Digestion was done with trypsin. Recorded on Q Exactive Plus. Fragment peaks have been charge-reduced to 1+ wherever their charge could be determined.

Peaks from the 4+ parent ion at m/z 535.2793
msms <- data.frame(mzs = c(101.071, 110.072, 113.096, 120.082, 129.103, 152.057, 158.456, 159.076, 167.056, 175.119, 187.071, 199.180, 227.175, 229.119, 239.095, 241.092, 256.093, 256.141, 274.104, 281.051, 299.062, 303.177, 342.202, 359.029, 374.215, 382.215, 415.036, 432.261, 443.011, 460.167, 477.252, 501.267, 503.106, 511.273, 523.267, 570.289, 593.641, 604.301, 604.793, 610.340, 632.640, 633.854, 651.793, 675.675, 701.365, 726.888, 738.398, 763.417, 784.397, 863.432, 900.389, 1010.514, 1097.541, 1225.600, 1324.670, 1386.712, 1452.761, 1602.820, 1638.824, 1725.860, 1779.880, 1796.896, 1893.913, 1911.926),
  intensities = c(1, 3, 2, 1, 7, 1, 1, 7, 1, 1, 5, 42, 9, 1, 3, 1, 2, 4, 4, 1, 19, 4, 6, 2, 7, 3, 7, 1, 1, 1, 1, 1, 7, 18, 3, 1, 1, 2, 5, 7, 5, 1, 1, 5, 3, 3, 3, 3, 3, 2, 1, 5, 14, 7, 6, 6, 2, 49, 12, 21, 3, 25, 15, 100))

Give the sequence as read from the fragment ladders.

From precursor m/z 535.2793 and charge 4+, the neutral mass comes to 2137.088 Da.

Reading the y ions from the C-terminus, with water plus a proton (19.018) as the start:
y1 175.119: +156.101 = R
y? 303.177: +128.058 = a gap that may be Q, or A + G (this step gives no order)
y? 374.215: +71.038 = A
y? 511.273: +137.058 = H
y? 610.340: +99.067 = V
y? 738.398: +128.058 = Q
y? 1010.514: +272.116 = an unresolved gap
y? 1097.541: +87.027 = S
y? 1225.600: +128.059 = Q
y? 1324.670: +99.070 = V
y? 1452.761: +128.091 = K
y? 1638.824: +186.063 = a gap that may be W, or A + D, or E + G (this step gives no order)
y? 1725.860: +87.036 = S
y? 1796.896: +71.036 = A
y? 1911.926: +115.030 = D
Mass difference, last y ion to MH+: 226.17 = a mass that would fit L/I + L/I

b series, N-terminal residue first, counted from a proton (1.007):
b2 227.175: +226.168 = a mass that would fit L/I + L/I
b3 342.202: +115.027 = D

Reading, N- to C-terminus: <gap 226.168>DAS<gap 186.063>KVQS<gap 272.116>QVHA<gap 128.058>R (unresolved stretches are given as masses).

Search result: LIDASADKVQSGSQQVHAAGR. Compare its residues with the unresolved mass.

LI accounts for the 226.168 gap (calc. 226.168).
AD accounts for the 186.063 gap (calc. 186.064).
GSQ accounts for the 272.116 gap (calc. 272.112).
AG accounts for the 128.058 gap (calc. 128.059).
The whole peptide comes to 2137.088 Da, against 2137.088 measured.

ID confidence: very high
Ions assigned:
175.119  y1
303.177  y3
374.215  y4
511.273  y5
256.141  y5++
610.340  y6
738.398  y7
477.252  y9++
1010.514  y10
1097.541  y11
1225.600  y12
1324.670  y13
1452.761  y14
726.888  y14++
784.397  y15++
523.267  y15+++
1638.824  y16
1725.860  y17
863.432  y17++
1796.896  y18
1911.926  y19
675.675  y20+++
227.175  b2
342.202  b3
604.301  y12-H2O++
604.793  y12-NH3++
1779.880  y18-NH3
1893.913  y19-H2O
199.180  a2
159.076  AS internal
187.071  DA internal
229.119  ID internal
256.093  DAS-H2O internal
274.104  DAS internal
101.071  imm(Q)
110.072  imm(H)